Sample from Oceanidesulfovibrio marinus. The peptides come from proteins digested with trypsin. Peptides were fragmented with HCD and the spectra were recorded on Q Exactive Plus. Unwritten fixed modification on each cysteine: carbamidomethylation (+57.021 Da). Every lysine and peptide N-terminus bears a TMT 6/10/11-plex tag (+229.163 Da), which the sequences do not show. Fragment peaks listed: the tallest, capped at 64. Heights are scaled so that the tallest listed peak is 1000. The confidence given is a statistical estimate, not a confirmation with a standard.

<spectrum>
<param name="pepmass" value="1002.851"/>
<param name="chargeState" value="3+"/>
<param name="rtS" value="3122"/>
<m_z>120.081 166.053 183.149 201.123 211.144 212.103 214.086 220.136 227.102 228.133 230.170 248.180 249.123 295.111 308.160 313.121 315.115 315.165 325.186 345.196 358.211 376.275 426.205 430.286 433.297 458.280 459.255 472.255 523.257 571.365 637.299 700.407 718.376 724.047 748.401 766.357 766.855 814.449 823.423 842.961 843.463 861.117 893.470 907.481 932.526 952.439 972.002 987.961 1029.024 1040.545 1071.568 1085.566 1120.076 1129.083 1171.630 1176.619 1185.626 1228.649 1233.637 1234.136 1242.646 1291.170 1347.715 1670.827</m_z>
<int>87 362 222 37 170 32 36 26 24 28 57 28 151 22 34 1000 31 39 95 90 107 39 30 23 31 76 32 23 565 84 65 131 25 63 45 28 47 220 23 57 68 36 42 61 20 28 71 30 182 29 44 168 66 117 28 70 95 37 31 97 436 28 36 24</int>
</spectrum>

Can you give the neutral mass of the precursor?
From (m/z − 1.00728) × 3 we get 3005.531 Da.

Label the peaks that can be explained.
- 166.053: y1 +M(ox)
- 313.121: y2 +F
- 426.205: y3 +I
- 523.257: y4 +P
- 637.299: y5 +N
- 345.196: b1 +D
- 458.280: b2 +I
- 571.365: b3 +L
- 700.407: b4 +E
- 814.449: b5 +N
- 1040.545: b7 +PE
- 842.961: b11++
- 907.481: b12++ +E
- 972.002: b13++ +E
- 1029.024: b14++ +N
- 1085.566: b15++ +I
- 1129.083: b16++ +S
- 1185.626: b17++ +L
- 1242.646: b18++ +N
- 1291.170: b19++ +P
- 1347.715: b20++ +I
- 249.123: y2-CH4SO
- 295.111: y2-H2O
- 1120.076: b16-H2O++
- 1176.619: b17-H2O++
- 1233.637: b18-H2O++
- 1234.136: b18-NH3++
- 430.286: a2
- 183.149: internal PI-CO
- 201.123: internal IS
- 211.144: internal PI
- 212.103: internal NP
- 227.102: internal PE
- 228.133: internal NI
- 315.165: internal NIS
- 325.186: internal LNP
- 358.211: internal PIF
- 472.255: internal NPIF
- 120.081: Imm-F
- 230.170: tag ion
- 843.463: b11++ iso1

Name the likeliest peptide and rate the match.
  DILENPETGEKEENISLNPIFM(ox), 99%

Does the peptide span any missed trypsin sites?
1 in total, after K11.

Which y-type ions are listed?
y1, y2, y3, y4 and y5.

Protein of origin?
DNA-directed RNA polymerase subunit beta' (rpoC, A0A6P1ZI03), residues 697 to 718.

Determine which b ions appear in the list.
b1, b2, b3, b4, b5, b7, b11, b12, b13, b14, b15, b16, b17, b18, b19 and b20.